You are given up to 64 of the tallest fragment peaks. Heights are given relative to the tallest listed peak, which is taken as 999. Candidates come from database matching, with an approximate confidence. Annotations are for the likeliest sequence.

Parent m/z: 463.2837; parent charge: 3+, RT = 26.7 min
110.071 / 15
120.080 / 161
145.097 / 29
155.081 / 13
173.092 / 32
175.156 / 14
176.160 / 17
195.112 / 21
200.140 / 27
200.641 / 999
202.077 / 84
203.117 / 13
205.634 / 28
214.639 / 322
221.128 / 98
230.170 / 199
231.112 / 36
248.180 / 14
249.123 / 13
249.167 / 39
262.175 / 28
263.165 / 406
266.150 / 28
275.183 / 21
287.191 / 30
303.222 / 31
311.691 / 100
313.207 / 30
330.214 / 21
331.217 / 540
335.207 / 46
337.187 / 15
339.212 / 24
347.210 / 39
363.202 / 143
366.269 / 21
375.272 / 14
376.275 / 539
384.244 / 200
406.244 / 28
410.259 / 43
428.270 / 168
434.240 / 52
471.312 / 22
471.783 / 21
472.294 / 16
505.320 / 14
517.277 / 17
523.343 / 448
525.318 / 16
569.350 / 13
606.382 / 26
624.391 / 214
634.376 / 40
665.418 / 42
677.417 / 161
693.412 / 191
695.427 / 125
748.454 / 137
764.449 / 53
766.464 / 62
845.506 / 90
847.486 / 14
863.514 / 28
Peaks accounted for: 376.275 y1 +K(+229.16); 523.343 y2 +F; 262.175 y2 2+; 624.391 y3 +T; 695.427 y4 +A; 766.464 y5 +A; 863.514 y6 +P; 331.217 b1 +(+229.16)-T; 428.270 b2 +P; 525.318 b3 +P; 693.412 b5 +PA; 764.449 b6 +A; 606.382 y3-H2O; 677.417 y4-H2O; 339.212 y4-H2O 2+; 748.454 y5-H2O; 845.506 y6-H2O; 471.783 y7-H2O 2+; 410.259 b2-H2O; 847.486 b7-H2O; 303.222 a1; 665.418 a5; 145.097 int. AT-CO; 155.081 int. AT-H2O; 173.092 int. AT; 195.112 int. PP; 221.128 int. TF-CO; 231.112 int. TF-H2O; 249.123 int. TF; 266.150 int. PPA; 337.187 int. PPAA; 363.202 int. PPPA; 434.240 int. PPPAA; 120.080 imm. F; 230.170 intact tag
Putative peptide: (+229.16)-TPPPAATFK(+229.16)
P(correct): 0.99
Elemental formula: C60[13C]8H108N12[15N]2O16
Mass error: +1.1 ppm
Explained intensity: 59%
Measured neutral mass: 1386.829 Da

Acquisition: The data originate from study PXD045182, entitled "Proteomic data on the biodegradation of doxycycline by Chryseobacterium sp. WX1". The biological source of the sample is Chryseobacterium sp. P567. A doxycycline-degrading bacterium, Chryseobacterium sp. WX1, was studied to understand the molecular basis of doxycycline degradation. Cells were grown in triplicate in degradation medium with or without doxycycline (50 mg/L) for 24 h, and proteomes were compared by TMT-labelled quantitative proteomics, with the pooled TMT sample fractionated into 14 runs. Sample details: strain: WX1; material: cells; time: 24 h; medium: doxycycline degradation medium. Proteins were digested with trypsin. MS/MS on Orbitrap Exploris 480, fragmentation by HCD.